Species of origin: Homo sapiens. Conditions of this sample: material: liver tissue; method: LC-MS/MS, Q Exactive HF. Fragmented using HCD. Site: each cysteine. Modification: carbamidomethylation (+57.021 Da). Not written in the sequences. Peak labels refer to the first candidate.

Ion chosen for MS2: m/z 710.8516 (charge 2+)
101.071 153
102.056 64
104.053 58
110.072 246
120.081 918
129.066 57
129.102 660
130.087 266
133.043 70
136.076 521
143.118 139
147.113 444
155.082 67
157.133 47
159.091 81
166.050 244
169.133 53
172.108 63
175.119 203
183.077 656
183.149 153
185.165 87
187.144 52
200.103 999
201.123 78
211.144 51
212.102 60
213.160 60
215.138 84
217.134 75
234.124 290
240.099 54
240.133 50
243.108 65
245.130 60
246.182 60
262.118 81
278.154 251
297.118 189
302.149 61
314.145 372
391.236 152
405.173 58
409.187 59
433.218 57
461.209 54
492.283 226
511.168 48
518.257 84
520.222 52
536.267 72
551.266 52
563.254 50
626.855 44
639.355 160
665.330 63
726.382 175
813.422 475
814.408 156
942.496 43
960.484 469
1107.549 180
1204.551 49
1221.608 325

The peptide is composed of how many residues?
Peptide length = 12 residues.

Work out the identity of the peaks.
- 200.103: b2
- 120.081: F immonium
- 129.102: y1-H2O
- 183.077: b2-NH3
- 813.422: y7
- 960.484: y8
- 147.113: y1
- 314.145: b3
- 1221.608: y10
- 234.124: NF-CO internal
- 130.087: y1-NH3
- 278.154: y2
- 492.283: y4
- 297.118: b3-NH3
- 1107.549: y9
- 726.382: y6
- 639.355: y5
- 101.071: Q immonium
- 391.236: y3
- 215.138: TL internal
- 262.118: NF internal
- 243.108: QN internal
- 172.108: a2
- 245.130: LM internal
- 409.187: NFF internal
- 104.053: M immonium
- 433.218: a4
- 461.209: b4
- 187.144: TL-CO internal
- 1204.551: y10-NH3

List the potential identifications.
AQNFFSSFTLMK
P(correct): 0.99